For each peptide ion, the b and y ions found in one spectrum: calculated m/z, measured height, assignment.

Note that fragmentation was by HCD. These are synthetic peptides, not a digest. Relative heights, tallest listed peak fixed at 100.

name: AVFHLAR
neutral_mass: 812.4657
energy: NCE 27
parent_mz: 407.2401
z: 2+
171.11 [25] = b2
175.12 [10] = y1
246.16 [11] = y2
248.65 [60] = y4++
318.18 [2] = b3
322.19 [96] = y5++
359.24 [44] = y3
371.72 [17] = y6++
455.24 [4] = b4
496.30 [58] = y4
568.32 [1] = b5
639.36 [1] = b6
643.37 [100] = y5
742.44 [4] = y6
END

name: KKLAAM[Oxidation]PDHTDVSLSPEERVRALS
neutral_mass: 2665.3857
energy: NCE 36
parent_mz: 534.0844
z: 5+
106.05 [6] = y1
110.07 [17] = imm H
129.10 [34] = b2++
219.13 [2] = y2
256.68 [1] = b5++
257.20 [4] = b2
330.20 [2] = b6++
336.85 [2] = b9+++
351.22 [6] = y6++
352.86 [13] = y9+++
370.28 [2] = b3
408.87 [7] = b11+++
415.75 [29] = y7++
436.24 [1] = b8++
441.32 [2] = b4
441.90 [1] = b12+++
446.27 [1] = y4
470.91 [1] = b13+++
480.27 [6] = y8++
504.77 [4] = b9++
512.36 [5] = b5
528.79 [87] = y9++
545.34 [2] = y5
555.29 [3] = b10++
572.31 [100] = y10++
599.31 [10] = y16+++
612.81 [13] = b11++
628.85 [45] = y11++
637.66 [3] = y17+++
659.39 [2] = b6
662.34 [6] = b12++
670.01 [18] = y18+++
672.37 [56] = y12++
705.86 [7] = b13++
719.02 [2] = y19+++
721.90 [19] = y13++
779.42 [12] = y14++
829.94 [9] = y15++
871.47 [1] = b8
898.47 [2] = y16++
END

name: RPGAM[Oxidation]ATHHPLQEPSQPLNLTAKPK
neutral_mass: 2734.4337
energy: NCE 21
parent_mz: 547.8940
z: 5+
244.17 [7] = y2
265.13 [5] = b5++
272.68 [3] = y5++
327.87 [4] = y9+++
329.22 [6] = y6++
351.17 [6] = b7++
382.22 [3] = b4
386.24 [10] = y7++
395.87 [18] = b11+++
431.92 [35] = y12+++
438.56 [35] = b12+++
443.30 [12] = y4
481.57 [100] = b13+++
488.23 [21] = b9++
491.31 [58] = y9++
513.92 [18] = b14+++
517.62 [7] = y14+++
529.26 [3] = b5
542.93 [31] = b15+++
555.34 [8] = y10++
585.62 [84] = b16+++
587.67 [15] = y16+++
593.30 [25] = b11++
598.85 [10] = y11++
617.97 [7] = b17+++
647.38 [100] = y12++
655.66 [6] = b18+++
657.33 [11] = b12++
657.43 [18] = y6
693.68 [12] = b19+++
711.90 [13] = y13++
712.72 [3] = y19+++
721.85 [61] = b13++
731.37 [3] = b20+++
736.40 [9] = y20+++
771.47 [60] = y7
775.93 [24] = y14++
813.89 [7] = b15++
838.40 [2] = b8
877.92 [18] = b16++
884.56 [3] = y8
981.61 [7] = y9
END

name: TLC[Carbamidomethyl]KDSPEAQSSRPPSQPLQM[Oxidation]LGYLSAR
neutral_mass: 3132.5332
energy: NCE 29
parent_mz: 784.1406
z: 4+
175.12 [5] = y1
215.14 [11] = b2
246.16 [3] = y2
333.19 [12] = y3
375.17 [4] = b3
390.22 [1] = y7++
401.69 [2] = b7++
446.27 [14] = y4
463.74 [3] = y8++
466.21 [5] = b8++
501.73 [6] = b9++
503.26 [2] = b4
527.77 [6] = y9++
565.76 [7] = b10++
581.28 [1] = b16+++
609.34 [13] = y5
618.29 [13] = b5
623.96 [2] = b17+++
632.84 [28] = y11++
656.31 [4] = b18+++
666.36 [76] = y6
694.01 [2] = b19+++
705.32 [10] = b6
730.84 [16] = b13++
736.70 [2] = b20+++
779.44 [35] = y7
785.71 [14] = b21+++
823.40 [1] = b22+++
837.44 [3] = y15++
839.42 [1] = y23+++
871.41 [9] = b16++
915.49 [2] = y16++
926.48 [40] = y8
931.42 [7] = b8
935.44 [100] = b17++
959.00 [4] = y17++
973.81 [4] = y26+++
983.97 [1] = b18++
1002.52 [12] = y18++
1040.51 [19] = b19++
1054.54 [30] = y9
1066.55 [5] = y19++
1102.07 [2] = y20++
1104.54 [8] = b20++
1166.59 [2] = y21++
1167.62 [2] = y10
1178.06 [5] = b21++
1264.67 [5] = y11
1460.68 [2] = b13
END

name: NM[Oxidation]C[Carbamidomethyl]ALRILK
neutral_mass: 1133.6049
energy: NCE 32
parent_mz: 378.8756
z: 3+
147.11 [61] = y1
187.14 [8] = y3++
260.20 [14] = y2
262.09 [10] = b2
265.19 [9] = y4++
321.74 [35] = y5++
357.26 [100] = y6++
373.28 [5] = y3
381.67 [3] = b6++
437.27 [32] = y7++
510.79 [5] = y8++
529.38 [10] = y4
642.47 [19] = y5
713.50 [15] = y6
762.34 [2] = b6
873.53 [4] = y7
END

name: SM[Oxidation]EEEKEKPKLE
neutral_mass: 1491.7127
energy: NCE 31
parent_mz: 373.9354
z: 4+
148.06 [78] = y1
235.07 [23] = b2
243.65 [31] = y4++
261.14 [27] = y2
307.70 [4] = y5++
364.12 [12] = b3
389.24 [26] = y3
436.27 [15] = y7++
486.29 [100] = y4
493.16 [3] = b4
500.79 [5] = y8++
565.31 [18] = y9++
614.39 [13] = y5
629.83 [10] = y10++
743.43 [7] = y6
871.52 [4] = y7
END

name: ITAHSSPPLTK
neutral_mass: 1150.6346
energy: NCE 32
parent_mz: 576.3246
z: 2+
147.11 [42] = y1
215.14 [18] = b2
248.16 [56] = y2
347.68 [14] = b7++
361.24 [3] = y3
396.21 [13] = b8++
423.24 [22] = b4
433.74 [100] = y8++
458.30 [11] = y4
469.26 [61] = y9++
503.27 [5] = b10++
510.27 [14] = b5
519.78 [59] = y10++
555.35 [69] = y5
597.30 [25] = b6
642.38 [38] = y6
694.35 [6] = b7
729.41 [86] = y7
866.47 [20] = y8
904.49 [19] = b9
937.51 [27] = y9
1005.54 [5] = b10
1038.56 [6] = y10
END

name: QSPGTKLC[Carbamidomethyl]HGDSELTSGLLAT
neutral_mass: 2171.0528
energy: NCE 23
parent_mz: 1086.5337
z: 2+
216.10 [6] = b2
474.29 [3] = y5
561.32 [6] = y6
662.37 [8] = y7
755.85 [4] = b14++
806.38 [4] = b15++
849.89 [7] = b16++
878.40 [21] = b17++
934.94 [71] = b18++
978.99 [38] = y19++
991.49 [100] = b19++
1009.49 [18] = b9
1022.50 [5] = y20++
1027.00 [98] = b20++
1163.58 [3] = y12
1181.54 [5] = b11
1300.64 [4] = y13
1397.61 [3] = b13
1460.67 [3] = y14
1510.70 [4] = b14
1611.74 [4] = b15
END